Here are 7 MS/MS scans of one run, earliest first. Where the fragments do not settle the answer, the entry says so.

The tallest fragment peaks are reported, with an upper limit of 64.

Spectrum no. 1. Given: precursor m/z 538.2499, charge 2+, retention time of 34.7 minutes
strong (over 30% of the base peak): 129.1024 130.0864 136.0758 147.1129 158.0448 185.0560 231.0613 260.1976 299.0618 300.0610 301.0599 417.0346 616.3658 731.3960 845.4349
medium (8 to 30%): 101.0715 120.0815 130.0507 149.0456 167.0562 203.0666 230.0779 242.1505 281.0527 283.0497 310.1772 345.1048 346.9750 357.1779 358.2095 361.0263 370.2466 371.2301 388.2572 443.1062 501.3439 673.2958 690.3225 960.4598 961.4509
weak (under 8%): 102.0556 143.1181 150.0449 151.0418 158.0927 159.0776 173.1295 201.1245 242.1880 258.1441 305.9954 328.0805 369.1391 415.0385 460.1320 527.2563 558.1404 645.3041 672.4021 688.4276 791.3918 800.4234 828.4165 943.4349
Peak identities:
147.11 → y1+ +K
260.20 → y2+ +I
388.26 → y3+ +Q
501.34 → y4+ +I
616.37 → y5+ +D
731.40 → y6+ +D
845.43 → y7+ +N
960.46 → y8+ +D
231.06 → b2+ +N(+0.98)D
345.10 → b3+ +N
460.13 → b4+ +D
129.10 → y1-H2O+
130.09 → y1-NH3+
242.19 → y2-H2O+
370.25 → y3-H2O+
371.23 → y3-NH3+
828.42 → y7-NH3+
943.43 → y8-NH3+
328.08 → b3-NH3+
443.11 → b4-NH3+
203.07 → a2+
357.18 → int DIQ
101.07 → immonium Q
Matches:
1. N(+0.98)DNDDIQIK | 85%
2. NDN(+0.98)DDIQIK | 10%
Same sequence; the site is what is uncertain.
Modified residues: deamidation on N1; Monoisotopic mass: 1074.4829 Da; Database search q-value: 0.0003; Protein: Spore coat protein (sipL, Q181G7); Protein positions: 333-341; Taxon: Clostridioides difficile; Measured neutral mass: 1074.485 Da; Residues whose order the peaks leave open: none

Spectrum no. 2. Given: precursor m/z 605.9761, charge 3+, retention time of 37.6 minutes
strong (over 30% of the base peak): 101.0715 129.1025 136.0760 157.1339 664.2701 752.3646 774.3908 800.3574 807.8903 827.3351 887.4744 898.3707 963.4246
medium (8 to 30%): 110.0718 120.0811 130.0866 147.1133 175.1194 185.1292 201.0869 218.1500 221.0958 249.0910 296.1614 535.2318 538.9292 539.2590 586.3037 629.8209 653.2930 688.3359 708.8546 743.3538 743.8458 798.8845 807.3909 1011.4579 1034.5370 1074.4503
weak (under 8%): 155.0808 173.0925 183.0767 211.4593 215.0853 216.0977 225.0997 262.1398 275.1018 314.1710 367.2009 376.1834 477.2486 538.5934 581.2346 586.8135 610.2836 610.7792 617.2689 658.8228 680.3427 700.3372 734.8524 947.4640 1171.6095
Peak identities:
147.11 → y1+ +K
774.39 → y6+
887.47 → y7+ +L
1034.54 → y8+ +F
1171.61 → y9+ +H
586.30 → y9++
629.82 → y10++ +S
680.34 → y11++ +T
708.85 → y12++ +G
752.36 → y13++ +S
185.13 → b2+ +AL
129.10 → y1-H2O+
130.09 → y1-NH3+
700.34 → y5-NH3+
807.39 → y14-H2O++
807.89 → y14-NH3++
296.16 → b3-NH3+
157.13 → a2+
216.10 → int QS
225.10 → int SH
101.07 → immonium Q
110.07 → immonium H
120.08 → immonium F
Matches:
1. ALQSGTSHFLGQH(+57.02)FTK | 70%
Measured neutral mass: 1814.906 Da

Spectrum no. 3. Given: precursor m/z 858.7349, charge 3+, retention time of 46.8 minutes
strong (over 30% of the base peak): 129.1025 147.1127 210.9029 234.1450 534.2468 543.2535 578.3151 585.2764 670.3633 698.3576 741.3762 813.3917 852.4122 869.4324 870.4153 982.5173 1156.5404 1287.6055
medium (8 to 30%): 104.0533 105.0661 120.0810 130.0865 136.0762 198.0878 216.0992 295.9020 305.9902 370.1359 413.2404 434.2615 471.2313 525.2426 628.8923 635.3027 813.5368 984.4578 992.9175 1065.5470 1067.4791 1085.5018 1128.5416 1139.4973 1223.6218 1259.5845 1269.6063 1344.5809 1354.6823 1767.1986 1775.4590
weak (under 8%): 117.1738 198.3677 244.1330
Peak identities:
147.11 → y1+ +K
234.15 → y2+ +S
434.26 → y4+ +TV
578.32 → y6+ +GS
741.38 → y7+ +Y
869.43 → y8+ +Q
982.52 → y9+ +L
1287.61 → y12+ +GTM(+15.99)
471.23 → b4+
585.28 → b5+ +N
698.36 → b6+ +I
813.39 → b7+ +N(+0.98)
870.42 → b8+ +G
984.46 → b9+ +N
1085.50 → b10+ +T
543.25 → b10++
1156.54 → b11+ +A
1344.58 → b13+ +MG
129.10 → y1-H2O+
130.09 → y1-NH3+
1223.62 → y12-CH4SO+
1269.61 → y12-H2O+
635.30 → y12-H2O++
852.41 → b8-H2O+
1067.48 → b10-H2O+
534.25 → b10-H2O++
1139.50 → b11-NH3+
670.36 → a6+
1128.54 → a11+
198.09 → int NT-H2O
216.10 → int NT
104.05 → immonium M
136.08 → immonium Y
Matches:
1. RENANIN(+0.98)GNTAMGTM(+15.99)LQYGSTVSK | 95%
Modified residues: deamidation on N7 and oxidation on M15; Monoisotopic mass: 2573.1850 Da; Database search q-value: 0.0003; Protein: Anaerobic ribonucleoside triphosphate reductase (nrdD, Q18CJ6); Protein positions: 125-148; Taxon: Clostridioides difficile; Measured neutral mass: 2573.183 Da; Residues whose order the peaks leave open: R1-A4, T14-M15, G19-S20, T21-V22

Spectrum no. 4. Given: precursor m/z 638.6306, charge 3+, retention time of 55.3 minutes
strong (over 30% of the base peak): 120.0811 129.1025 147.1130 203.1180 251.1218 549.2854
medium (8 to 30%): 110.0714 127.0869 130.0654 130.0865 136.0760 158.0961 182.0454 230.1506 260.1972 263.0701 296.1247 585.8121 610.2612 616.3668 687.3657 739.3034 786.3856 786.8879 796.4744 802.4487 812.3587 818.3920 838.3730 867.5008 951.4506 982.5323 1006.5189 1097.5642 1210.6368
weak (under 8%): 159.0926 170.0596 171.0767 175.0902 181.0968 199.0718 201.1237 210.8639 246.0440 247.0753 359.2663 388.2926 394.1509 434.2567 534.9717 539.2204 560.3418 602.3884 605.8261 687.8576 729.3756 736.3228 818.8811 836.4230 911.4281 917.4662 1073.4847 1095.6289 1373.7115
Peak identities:
147.11 → y1+ +K
260.20 → y2+ +I
388.29 → y3+ +K
602.39 → y5+ +VD
796.47 → y6+ +H(+57.02)
867.50 → y7+ +A
434.26 → y7++
982.53 → y8+ +D
1095.63 → y9+ +L
1210.64 → y10+ +D
605.83 → y10++
1373.71 → y11+ +Y
687.37 → y11++
818.39 → y13++ +DM(+15.99)
129.10 → y1-H2O+
130.09 → y1-NH3+
786.39 → y13-CH4SO++
251.12 → a2+
539.22 → int M(+15.99)YDL
110.07 → immonium H
120.08 → immonium F
136.08 → immonium Y
786.89 → y13-CH4SO++ isotope
Matches:
1. FMDM(+15.99)YDLDAH(+57.02)VDKIK | 65%
Measured neutral mass: 1912.870 Da

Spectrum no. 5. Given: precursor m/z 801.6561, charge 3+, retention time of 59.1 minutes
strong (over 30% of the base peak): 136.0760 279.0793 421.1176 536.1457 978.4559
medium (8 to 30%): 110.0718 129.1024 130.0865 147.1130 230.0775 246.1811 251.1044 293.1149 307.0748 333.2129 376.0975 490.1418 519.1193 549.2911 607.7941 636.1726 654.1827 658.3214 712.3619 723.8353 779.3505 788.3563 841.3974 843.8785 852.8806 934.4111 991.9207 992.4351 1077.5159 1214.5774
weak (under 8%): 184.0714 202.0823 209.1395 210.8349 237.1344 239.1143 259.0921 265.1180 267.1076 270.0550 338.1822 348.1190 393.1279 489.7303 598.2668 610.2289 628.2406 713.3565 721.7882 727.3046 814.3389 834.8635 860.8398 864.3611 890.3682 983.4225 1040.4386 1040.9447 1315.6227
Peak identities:
147.11 → y1+ +K
246.18 → y2+ +V
333.21 → y3+ +S
549.29 → y5+ +SE
712.36 → y6+ +Y
841.40 → y7+ +E
978.46 → y8+ +H
489.73 → y8++
1077.52 → y9+ +V
1214.58 → y10+ +H
607.79 → y10++
1315.62 → y11+ +T
658.32 → y11++
723.84 → y12++ +M
788.36 → y13++ +E
852.88 → y14++ +E
934.41 → y15++ +Y
991.92 → y16++ +D
1040.44 → y17++ +N(-17.03)
421.12 → b3+ +C(+57.02)YN(-17.03)
536.15 → b4+ +D
129.10 → y1-H2O+
130.09 → y1-NH3+
779.35 → y13-H2O++
843.88 → y14-H2O++
983.42 → y16-NH3++
519.12 → b4-NH3+
393.13 → a3+
209.14 → int HV-CO
237.13 → int HV
239.11 → int TH
251.10 → int YS
259.09 → int EE
265.12 → int YE-CO
267.11 → int HE
293.11 → int YE
338.18 → int THV
110.07 → immonium H
136.08 → immonium Y
1040.94 → y17++ isotope
Matches:
1. C(+57.02)YN(-17.03)DYEEMTHVHEYSESVK | 70%
Measured neutral mass: 2401.946 Da

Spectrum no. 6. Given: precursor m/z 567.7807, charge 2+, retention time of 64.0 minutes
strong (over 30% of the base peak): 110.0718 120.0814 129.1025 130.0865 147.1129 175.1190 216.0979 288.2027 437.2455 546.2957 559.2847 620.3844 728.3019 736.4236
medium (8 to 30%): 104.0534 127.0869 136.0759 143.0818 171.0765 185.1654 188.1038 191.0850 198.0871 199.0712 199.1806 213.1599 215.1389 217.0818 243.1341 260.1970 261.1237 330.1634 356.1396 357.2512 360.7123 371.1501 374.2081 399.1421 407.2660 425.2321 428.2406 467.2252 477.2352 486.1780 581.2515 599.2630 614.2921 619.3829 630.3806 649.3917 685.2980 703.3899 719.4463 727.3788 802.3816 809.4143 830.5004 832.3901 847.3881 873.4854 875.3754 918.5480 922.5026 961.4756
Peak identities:
147.11 → y1+ +K
260.20 → y2+ +I
407.27 → y3+ +F
649.39 → y5+ +LE
736.42 → y6+ +S
873.49 → y7+ +H
437.25 → y7++
399.14 → b3+ +(+43.01)-SMH
486.18 → b4+ +S
599.26 → b5+ +L
728.30 → b6+ +E
875.38 → b7+ +F
129.10 → y1-H2O+
130.09 → y1-NH3+
428.24 → y7-H2O++
581.25 → b5-H2O+
371.15 → a3+
215.14 → int LE-CO
243.13 → int LE
330.16 → int SLE
356.14 → int MHS
467.23 → int HSLE
477.24 → int SLEF
104.05 → immonium M
110.07 → immonium H
120.08 → immonium F
Matches:
1. (+43.01)-SMHSLEFIK | 85%
Modified residues: carbamylation on the N-terminus; Monoisotopic mass: 1133.5539 Da; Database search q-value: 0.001; Protein: Universal stress protein A (UspA) (CD630_08120, Q18A09); Protein positions: 16-24; Taxon: Clostridioides difficile; Measured neutral mass: 1133.547 Da; Residues whose order the peaks leave open: S1-M2

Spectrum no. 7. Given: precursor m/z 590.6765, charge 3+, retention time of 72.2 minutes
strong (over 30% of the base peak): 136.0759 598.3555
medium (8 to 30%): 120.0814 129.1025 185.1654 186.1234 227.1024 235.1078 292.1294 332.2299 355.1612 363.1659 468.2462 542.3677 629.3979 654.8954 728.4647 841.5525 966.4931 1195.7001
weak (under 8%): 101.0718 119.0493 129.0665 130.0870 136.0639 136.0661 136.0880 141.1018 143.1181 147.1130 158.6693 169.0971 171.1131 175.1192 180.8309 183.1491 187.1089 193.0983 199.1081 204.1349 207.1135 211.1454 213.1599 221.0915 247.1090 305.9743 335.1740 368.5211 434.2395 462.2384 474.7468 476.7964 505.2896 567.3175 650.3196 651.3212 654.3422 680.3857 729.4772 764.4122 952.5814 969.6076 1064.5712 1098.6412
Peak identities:
147.11 → y1+ +K
332.23 → y2+ +K(+57.02)
542.37 → y4+ +PI
629.40 → y5+ +S
728.46 → y6+ +V
841.55 → y7+ +L
969.61 → y8+ +Q
1098.64 → y9+ +E
1195.70 → y10+ +P
598.36 → y10++
654.90 → y11++ +L
129.07 → b2+ +AG
292.13 → b3+ +Y
363.17 → b4+ +A
462.24 → b5+ +V
129.10 → y1-H2O+
130.09 → y1-NH3+
952.58 → y8-NH3+
476.80 → y8-NH3++
101.07 → a2+
335.17 → a4+
434.24 → a5+
143.12 → int AV-CO
169.10 → int VS-H2O
171.11 → int AV
183.15 → int LP-CO
185.17 → int VL-CO
187.11 → int VS
193.10 → int GY-CO
199.11 → int PE-CO
207.11 → int YA-CO
211.15 → int LP
213.16 → int VL
221.09 → int GY
227.10 → int PE
235.11 → int YA
355.16 → int PEQ
468.25 → int LPEQ
567.32 → int PEQLV
654.34 → int PEQLVS
136.08 → immonium Y
Matches:
1. AGYAVLPEQLVSPIK(+57.02)K | 65%
2. AGYAVLPEQLVSPIKK(+57.02) | 10%
Same sequence; the site is what is uncertain.
Measured neutral mass: 1769.008 Da

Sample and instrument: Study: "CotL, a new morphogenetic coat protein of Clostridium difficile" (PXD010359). The specimen is from Clostridioides difficile 630. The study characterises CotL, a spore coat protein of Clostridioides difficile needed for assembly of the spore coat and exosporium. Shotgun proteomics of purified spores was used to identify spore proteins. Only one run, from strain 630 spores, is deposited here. Sample details: strain: 630; material: spores; extract: total spore proteins, urea 8 M. Digestion protease: trypsin. Instrument used: Q Exactive HF. Fragmentation used: HCD.